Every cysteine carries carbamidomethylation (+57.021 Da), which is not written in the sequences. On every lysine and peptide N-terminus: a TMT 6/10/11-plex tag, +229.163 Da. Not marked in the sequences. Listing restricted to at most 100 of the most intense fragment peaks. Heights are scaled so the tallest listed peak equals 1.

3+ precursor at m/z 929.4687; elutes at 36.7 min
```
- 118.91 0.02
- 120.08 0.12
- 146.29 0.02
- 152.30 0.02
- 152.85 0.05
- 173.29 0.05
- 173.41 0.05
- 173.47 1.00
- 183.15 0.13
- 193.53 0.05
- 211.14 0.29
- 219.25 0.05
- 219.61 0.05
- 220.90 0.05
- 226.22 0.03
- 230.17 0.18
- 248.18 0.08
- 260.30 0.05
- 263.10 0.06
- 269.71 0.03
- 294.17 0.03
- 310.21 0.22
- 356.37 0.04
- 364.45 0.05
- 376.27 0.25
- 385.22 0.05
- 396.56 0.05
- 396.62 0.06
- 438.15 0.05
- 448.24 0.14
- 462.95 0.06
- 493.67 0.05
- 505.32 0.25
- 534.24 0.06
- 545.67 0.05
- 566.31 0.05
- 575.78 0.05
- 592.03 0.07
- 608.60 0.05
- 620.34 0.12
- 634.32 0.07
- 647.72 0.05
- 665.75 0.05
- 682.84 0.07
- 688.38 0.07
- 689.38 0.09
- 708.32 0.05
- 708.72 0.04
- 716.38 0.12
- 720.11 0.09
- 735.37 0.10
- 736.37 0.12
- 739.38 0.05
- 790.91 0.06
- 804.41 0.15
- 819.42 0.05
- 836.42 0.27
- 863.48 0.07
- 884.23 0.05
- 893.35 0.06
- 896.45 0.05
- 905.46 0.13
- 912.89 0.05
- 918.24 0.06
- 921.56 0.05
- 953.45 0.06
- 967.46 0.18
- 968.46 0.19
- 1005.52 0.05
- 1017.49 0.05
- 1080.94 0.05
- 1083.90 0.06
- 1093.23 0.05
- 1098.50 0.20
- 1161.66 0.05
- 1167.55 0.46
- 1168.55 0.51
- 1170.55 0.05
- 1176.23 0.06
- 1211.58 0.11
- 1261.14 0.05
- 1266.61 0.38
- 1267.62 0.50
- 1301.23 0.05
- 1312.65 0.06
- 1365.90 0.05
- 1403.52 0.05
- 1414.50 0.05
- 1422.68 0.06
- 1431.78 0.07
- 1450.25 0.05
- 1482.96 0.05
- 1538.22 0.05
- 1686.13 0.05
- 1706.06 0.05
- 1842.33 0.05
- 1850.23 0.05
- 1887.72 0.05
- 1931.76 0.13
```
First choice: W(diox)LQDTFDVPLVIMMTDDEK
Confidence: fairly confident, 90%
PTMs: dioxidation on W1 | Elemental formula: C119[13C]8H198N24[15N]2O39S2 | Error: -4.2 ppm | Share of listed intensity explained: 45% | Backbone bonds with an ion: 14 of 18 | From protein: Tryptophan--tRNA ligase, cytoplasmic (CTHT_0061760, G0SFE5) | Location: 123-141 | Precursor neutral mass: 2785.384 Da
Fragment assignments:
imm. F: 120.08
intact tag: 230.17
int VPL: 310.21
y1: 376.27
b1: 448.24
y2: 505.32
y3: 620.34
b3: 689.38
y4: 735.37
b4: 804.41
y5: 836.42
b5: 905.46
y6: 967.46
y6 isotope: 968.46
y7: 1098.50
b7: 1167.55
b7 isotope: 1168.55
y8: 1211.58
b8: 1266.61
b8 isotope: 1267.62

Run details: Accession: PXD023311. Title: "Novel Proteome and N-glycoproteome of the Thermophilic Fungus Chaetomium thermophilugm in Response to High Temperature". Sample species: Thermochaetoides thermophila. Sample details: strain: CGMCC 3.17990; material: mycelium; medium: CCM medium; time: 3 days growth; temperature: 30, 50 and 55 °C mixed in one TMT set; fraction: 15. Proteins were cut into peptides with trypsin. Spectra were recorded on Q Exactive Plus using HCD fragmentation.